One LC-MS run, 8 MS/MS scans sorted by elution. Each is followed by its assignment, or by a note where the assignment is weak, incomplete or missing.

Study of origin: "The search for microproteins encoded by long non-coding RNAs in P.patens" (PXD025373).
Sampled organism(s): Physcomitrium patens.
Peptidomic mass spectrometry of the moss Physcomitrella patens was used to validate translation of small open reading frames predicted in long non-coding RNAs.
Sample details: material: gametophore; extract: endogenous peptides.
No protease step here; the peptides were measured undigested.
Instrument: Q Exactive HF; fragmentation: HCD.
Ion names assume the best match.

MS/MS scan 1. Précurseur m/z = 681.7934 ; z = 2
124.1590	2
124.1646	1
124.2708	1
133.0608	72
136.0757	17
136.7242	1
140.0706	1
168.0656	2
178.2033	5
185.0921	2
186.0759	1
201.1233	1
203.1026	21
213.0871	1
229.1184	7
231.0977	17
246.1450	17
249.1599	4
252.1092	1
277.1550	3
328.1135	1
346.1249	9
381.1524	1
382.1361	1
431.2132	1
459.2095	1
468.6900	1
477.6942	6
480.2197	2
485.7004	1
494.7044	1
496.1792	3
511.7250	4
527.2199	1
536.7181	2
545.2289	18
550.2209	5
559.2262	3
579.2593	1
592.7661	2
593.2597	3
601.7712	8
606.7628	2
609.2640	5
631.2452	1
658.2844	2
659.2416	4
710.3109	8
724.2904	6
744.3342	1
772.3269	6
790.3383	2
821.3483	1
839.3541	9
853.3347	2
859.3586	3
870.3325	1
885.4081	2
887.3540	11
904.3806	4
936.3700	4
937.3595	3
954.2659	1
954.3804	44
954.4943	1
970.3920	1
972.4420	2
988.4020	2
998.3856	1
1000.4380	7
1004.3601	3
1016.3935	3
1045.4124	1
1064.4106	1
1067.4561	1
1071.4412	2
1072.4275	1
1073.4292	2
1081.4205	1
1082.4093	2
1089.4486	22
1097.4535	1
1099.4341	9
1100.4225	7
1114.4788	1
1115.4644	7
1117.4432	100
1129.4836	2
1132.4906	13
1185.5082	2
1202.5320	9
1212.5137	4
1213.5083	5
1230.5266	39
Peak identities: 133.06 y1 +N, 246.15 y2 +L, 790.34 y6, 904.38 y7 +N, 1132.49 y9 +DI, 231.10 b2 +TE, 346.12 b3 +D, 459.21 b4 +I, 710.31 b6 +NH, 839.35 b7 +E, 954.38 b8 +D, 477.69 b8²⁺, 1117.44 b9 +Y, 559.23 b9²⁺, 1230.53 b10 +L, 229.12 y2-NH3, 772.33 y6-H2O, 887.35 y7-NH3, 1000.44 y8-NH3, 1114.48 y9-H2O, 1115.46 y9-NH3, 213.09 b2-H2O, 328.11 b3-H2O, 821.35 b7-H2O, 936.37 b8-H2O, 937.36 b8-NH3, 468.69 b8-H2O²⁺, 1099.43 b9-H2O, 1100.42 b9-NH3, 550.22 b9-H2O²⁺, 1212.51 b10-H2O, 1213.51 b10-NH3, 606.76 b10-H2O²⁺, 203.10 a2, 431.21 a4, 1089.45 a9, 1202.53 a10, 249.16 YL-CO internal, 252.11 NH internal, 277.16 YL internal, 381.15 NHE internal, 382.14 HED internal, 480.22 DINH internal, 496.18 NHED internal, 136.08 immonium Y
Potential peptides: {"TEDINHEDYLN": "very strong"}

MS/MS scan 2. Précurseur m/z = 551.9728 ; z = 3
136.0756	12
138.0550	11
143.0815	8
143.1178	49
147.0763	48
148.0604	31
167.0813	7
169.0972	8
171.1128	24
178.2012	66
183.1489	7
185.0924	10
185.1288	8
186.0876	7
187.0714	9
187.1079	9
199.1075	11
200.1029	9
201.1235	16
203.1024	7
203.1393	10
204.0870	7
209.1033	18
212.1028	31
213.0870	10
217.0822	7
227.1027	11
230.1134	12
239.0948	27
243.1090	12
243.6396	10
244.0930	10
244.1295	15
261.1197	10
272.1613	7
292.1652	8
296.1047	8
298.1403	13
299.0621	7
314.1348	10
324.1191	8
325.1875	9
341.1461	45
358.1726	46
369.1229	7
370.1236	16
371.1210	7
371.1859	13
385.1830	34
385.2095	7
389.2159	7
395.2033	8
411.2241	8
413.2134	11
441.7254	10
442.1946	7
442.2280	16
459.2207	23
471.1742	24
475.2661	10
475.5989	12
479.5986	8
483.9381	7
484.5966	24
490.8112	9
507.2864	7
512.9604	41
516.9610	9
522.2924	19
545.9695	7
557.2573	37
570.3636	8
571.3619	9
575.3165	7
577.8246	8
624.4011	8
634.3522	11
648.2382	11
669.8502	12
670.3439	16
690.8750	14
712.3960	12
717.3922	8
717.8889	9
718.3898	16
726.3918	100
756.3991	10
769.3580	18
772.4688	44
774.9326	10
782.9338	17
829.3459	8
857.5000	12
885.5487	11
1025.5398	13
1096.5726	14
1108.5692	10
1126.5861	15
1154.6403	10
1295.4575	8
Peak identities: 203.14 y2 +IA, 185.09 b2 +SP, 442.23 b4 +KE, 557.26 b5 +D, 670.34 b6 +I, 1154.64 b10, 577.82 b10²⁺, 690.88 b12²⁺ +PE, 726.39 b13²⁺ +A, 782.93 b14²⁺ +I, 185.13 y2-H2O, 385.21 y4-H2O, 774.93 y14-H2O²⁺, 167.08 b2-H2O, 717.39 b13-H2O²⁺, 545.97 parent-H2O³⁺, 717.89 b13-H2O²⁺ 13C, 718.39 b13-H2O²⁺ 13C2
Potential peptides: {"SPKEDIKDKIPEAIA": "very strong"}

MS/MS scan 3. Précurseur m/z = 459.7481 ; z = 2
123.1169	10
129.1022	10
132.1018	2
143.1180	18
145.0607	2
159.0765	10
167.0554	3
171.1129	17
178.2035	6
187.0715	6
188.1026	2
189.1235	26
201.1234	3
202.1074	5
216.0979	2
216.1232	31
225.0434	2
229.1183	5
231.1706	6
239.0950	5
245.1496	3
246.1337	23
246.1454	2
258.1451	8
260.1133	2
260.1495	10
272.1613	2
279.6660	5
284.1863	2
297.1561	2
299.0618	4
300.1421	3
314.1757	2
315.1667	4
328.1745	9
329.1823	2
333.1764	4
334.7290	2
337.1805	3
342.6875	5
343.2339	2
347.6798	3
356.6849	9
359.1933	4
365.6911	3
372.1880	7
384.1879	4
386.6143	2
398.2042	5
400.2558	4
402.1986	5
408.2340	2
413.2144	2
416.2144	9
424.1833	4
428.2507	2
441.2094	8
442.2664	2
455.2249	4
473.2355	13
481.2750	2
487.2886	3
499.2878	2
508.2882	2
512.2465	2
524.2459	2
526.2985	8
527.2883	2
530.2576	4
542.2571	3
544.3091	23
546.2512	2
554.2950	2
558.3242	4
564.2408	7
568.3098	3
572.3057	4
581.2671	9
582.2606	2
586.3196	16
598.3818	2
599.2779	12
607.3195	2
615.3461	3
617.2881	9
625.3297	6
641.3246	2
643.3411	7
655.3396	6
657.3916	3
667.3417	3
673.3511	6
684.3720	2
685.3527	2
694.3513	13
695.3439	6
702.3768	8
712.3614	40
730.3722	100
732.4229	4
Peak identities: 189.12 y2 +LG, 246.15 y3 +G, 333.18 y4 +S, 732.42 y8, 187.07 b2 +DA, 315.17 b3 +K, 402.20 b4 +S, 473.24 b5 +A, 586.32 b6 +L, 673.35 b7 +S, 337.18 b7²⁺, 730.37 b8 +G, 365.69 b8²⁺, 171.11 y2-H2O, 428.25 y5-H2O, 499.29 y6-H2O, 297.16 b3-H2O, 384.19 b4-H2O, 455.22 b5-H2O, 568.31 b6-H2O, 655.34 b7-H2O, 328.17 b7-H2O²⁺, 712.36 b8-H2O, 356.68 b8-H2O²⁺, 159.08 a2, 558.32 a6, 702.38 a8, 145.06 SG internal, 201.12 LS internal, 258.15 LSG internal, 272.16 SAL internal, 329.18 ALSG internal, 359.19 SALS internal, 400.26 KSAL internal
Potential peptides: {"DAKSALSGLG": "strong"}

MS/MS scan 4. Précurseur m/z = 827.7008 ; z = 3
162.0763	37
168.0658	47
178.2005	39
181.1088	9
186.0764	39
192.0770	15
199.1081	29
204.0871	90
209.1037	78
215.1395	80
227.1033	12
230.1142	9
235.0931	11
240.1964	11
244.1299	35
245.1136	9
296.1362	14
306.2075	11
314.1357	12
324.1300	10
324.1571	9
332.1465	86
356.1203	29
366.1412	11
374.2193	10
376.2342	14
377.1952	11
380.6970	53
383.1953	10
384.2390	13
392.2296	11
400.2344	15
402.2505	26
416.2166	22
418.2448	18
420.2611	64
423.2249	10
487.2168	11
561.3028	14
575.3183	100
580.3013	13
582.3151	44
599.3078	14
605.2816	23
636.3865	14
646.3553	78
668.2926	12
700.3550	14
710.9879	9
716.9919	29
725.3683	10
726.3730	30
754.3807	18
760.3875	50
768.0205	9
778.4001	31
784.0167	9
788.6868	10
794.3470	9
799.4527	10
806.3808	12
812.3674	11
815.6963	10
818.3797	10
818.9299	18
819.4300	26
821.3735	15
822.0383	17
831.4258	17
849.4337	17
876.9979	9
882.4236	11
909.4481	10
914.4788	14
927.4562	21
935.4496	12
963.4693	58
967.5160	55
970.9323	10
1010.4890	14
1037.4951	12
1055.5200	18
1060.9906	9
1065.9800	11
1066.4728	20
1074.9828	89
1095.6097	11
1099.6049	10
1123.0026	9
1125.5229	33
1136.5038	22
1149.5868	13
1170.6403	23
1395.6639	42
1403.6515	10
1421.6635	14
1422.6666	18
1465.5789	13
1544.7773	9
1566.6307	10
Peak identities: none made
Potential peptides: unassigned

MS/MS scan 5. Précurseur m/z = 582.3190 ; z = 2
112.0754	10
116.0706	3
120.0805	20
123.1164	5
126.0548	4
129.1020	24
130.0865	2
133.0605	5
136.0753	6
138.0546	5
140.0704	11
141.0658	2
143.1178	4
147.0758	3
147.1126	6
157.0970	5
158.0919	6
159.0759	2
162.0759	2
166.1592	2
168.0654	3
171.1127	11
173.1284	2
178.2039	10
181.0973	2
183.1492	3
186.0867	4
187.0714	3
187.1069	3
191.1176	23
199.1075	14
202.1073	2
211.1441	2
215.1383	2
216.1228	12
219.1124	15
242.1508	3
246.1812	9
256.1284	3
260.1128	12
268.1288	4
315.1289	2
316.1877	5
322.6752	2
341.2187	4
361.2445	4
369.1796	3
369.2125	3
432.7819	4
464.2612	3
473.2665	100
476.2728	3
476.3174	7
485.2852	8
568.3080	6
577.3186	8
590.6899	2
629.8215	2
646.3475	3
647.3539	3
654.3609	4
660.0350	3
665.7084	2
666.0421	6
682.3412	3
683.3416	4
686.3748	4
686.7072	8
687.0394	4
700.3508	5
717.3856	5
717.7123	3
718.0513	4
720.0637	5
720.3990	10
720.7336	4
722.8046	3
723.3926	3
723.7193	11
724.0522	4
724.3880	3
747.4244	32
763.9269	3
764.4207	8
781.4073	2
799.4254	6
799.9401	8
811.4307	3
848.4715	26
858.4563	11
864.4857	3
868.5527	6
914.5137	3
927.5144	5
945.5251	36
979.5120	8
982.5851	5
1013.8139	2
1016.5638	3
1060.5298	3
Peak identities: 147.11 y1 +K, 246.18 y2 +V, 476.27 y4 +TE, 577.32 y5 +T, 747.42 y7 +GL, 848.47 y8 +T, 945.53 y9 +P, 473.27 y9²⁺, 1016.56 y10 +A, 219.11 b2 +FA, 129.10 y1-H2O, 130.09 y1-NH3, 927.51 y9-H2O, 464.26 y9-H2O²⁺, 191.12 a2, 141.07 TG-H2O internal, 143.12 GL-CO internal, 159.08 TG internal, 171.11 GL internal, 181.10 PT-H2O internal, 199.11 PT internal, 215.14 LT internal, 256.13 PTG internal, 316.19 LTT internal, 369.21 PTGL internal, 120.08 immonium F
Potential peptides: {"FAPTGLTTEVK": "very strong"}

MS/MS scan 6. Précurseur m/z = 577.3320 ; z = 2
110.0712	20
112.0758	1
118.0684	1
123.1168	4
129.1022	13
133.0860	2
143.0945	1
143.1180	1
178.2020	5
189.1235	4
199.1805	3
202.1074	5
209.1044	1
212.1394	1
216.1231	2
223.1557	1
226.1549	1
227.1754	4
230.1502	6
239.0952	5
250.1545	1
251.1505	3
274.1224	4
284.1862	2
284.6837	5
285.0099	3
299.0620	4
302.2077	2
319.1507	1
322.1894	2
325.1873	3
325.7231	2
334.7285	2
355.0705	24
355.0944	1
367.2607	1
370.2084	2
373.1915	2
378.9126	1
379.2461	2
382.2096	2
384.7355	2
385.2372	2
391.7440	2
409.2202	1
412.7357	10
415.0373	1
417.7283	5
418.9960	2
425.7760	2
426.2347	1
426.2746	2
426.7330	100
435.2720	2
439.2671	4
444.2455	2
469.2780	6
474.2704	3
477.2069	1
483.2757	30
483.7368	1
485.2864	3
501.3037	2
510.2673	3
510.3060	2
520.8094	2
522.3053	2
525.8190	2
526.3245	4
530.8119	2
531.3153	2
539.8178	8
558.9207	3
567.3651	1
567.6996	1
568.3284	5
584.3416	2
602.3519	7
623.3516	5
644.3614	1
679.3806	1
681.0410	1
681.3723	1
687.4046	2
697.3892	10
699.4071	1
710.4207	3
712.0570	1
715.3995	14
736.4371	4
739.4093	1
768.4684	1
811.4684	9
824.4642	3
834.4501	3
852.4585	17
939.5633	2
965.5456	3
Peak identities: 189.12 y2 +LG, 302.21 y3 +I, 439.27 y4 +H, 510.31 y5 +A, 710.42 y7 +SI, 811.47 y8 +T, 939.56 y9 +K, 520.81 y10²⁺ +T, 444.25 b4, 644.36 b6 +SI, 715.40 b7 +A, 852.46 b8 +H, 426.73 b8²⁺, 965.55 b9 +I, 483.28 b9²⁺, 539.82 b10²⁺ +L, 325.19 b3-H2O, 426.23 b4-H2O, 697.39 b7-H2O, 834.45 b8-H2O, 417.73 b8-H2O²⁺, 474.27 b9-H2O²⁺, 530.81 b10-H2O²⁺, 687.40 a7, 824.46 a8, 568.33 parent-H2O²⁺, 199.18 IL-CO internal, 209.10 AH internal, 212.14 TK-H2O internal, 223.16 HI-CO internal, 227.18 IL internal, 230.15 TK internal, 251.15 HI internal, 322.19 IAH internal, 409.22 SIAH internal, 435.27 IAHI internal, 110.07 immonium H, 531.32 b10-H2O²⁺ 13C
Potential peptides: {"[Acetyl]-ATKTSIAHILG": "very strong"}

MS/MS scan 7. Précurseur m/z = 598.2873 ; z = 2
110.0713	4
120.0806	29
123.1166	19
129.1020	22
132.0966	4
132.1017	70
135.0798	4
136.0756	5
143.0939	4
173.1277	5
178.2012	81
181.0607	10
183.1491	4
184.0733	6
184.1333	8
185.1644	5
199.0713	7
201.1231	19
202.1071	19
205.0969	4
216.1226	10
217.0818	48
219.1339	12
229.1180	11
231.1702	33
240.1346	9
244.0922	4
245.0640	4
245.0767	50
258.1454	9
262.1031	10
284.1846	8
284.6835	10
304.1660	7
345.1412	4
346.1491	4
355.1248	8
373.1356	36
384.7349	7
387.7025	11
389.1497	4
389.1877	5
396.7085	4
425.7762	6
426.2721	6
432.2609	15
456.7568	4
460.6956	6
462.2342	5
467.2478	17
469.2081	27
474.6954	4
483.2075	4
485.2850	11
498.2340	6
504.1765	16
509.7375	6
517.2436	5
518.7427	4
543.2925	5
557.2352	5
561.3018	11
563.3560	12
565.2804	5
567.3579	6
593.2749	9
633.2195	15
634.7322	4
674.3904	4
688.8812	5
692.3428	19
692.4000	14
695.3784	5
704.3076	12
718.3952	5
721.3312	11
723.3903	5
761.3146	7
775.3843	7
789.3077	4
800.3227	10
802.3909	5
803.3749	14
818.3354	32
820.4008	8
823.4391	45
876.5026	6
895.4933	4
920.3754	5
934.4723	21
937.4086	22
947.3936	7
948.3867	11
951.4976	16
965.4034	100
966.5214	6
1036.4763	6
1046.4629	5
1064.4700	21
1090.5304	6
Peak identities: 132.10 y1 +L, 231.17 y2 +V, 462.23 y5 +CGA, 561.30 y6 +V, 229.12 b2 +LD, 965.40 b10, 1064.47 b11 +V, 947.39 b10-H2O, 1046.46 b11-H2O, 201.12 a2, 937.41 a10, 1036.48 a11, 120.08 immonium F
Potential peptides: {"LDFGDSVCGAVL": "strong"}
Likely co-fragmented peptide: DEQMEKGFVL (2+), giving 245.08 b2, 373.14 b3, 504.18 b4, 563.36 y5, 633.22 b5, 692.40 y6, 761.31 b6, 818.34 b7, 823.44 y7, 951.50 y8

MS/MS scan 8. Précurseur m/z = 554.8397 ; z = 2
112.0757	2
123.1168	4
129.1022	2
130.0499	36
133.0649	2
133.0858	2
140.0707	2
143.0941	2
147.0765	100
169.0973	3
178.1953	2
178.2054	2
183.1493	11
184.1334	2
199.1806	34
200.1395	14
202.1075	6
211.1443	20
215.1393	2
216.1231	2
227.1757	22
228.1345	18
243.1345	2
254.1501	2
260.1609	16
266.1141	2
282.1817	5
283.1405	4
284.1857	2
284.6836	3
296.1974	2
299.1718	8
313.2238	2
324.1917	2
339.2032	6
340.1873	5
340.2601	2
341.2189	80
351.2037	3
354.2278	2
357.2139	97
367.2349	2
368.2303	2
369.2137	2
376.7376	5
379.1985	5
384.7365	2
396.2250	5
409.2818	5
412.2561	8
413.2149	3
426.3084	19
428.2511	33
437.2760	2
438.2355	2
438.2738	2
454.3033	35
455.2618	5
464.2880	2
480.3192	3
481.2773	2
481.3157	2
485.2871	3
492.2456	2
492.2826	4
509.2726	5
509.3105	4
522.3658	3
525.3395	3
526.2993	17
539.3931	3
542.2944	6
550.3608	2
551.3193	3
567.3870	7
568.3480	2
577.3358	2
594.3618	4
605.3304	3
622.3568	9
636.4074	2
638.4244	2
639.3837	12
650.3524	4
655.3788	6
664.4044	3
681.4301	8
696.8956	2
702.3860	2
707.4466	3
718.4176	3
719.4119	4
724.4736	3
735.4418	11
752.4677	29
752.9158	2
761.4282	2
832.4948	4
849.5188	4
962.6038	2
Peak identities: 147.08 y1 +Q, 260.16 y2 +L, 357.21 y3 +P, 428.25 y4 +A, 542.29 y5 +N, 655.38 y6 +I, 227.18 b2 +LI, 341.22 b3 +N, 454.30 b4 +I, 567.39 b5 +I, 681.43 b6 +N, 752.47 b7 +A, 849.52 b8 +P, 962.60 b9 +L, 130.05 y1-NH3, 243.13 y2-NH3, 339.20 y3-H2O, 340.19 y3-NH3, 324.19 b3-NH3, 437.28 b4-NH3, 550.36 b5-NH3, 664.40 b6-NH3, 735.44 b7-NH3, 832.49 b8-NH3, 199.18 a2, 313.22 a3, 426.31 a4, 539.39 a5, 724.47 a7, 169.10 AP internal, 183.15 PL-CO internal, 200.14 IN-CO internal, 211.14 PL internal, 228.13 IN internal, 282.18 APL internal, 283.14 NAP internal, 299.17 INA internal, 396.23 INAP internal, 412.26 IINA internal, 455.26 NIIN internal
Potential peptides: {"LINIINAPLQ": "very strong"}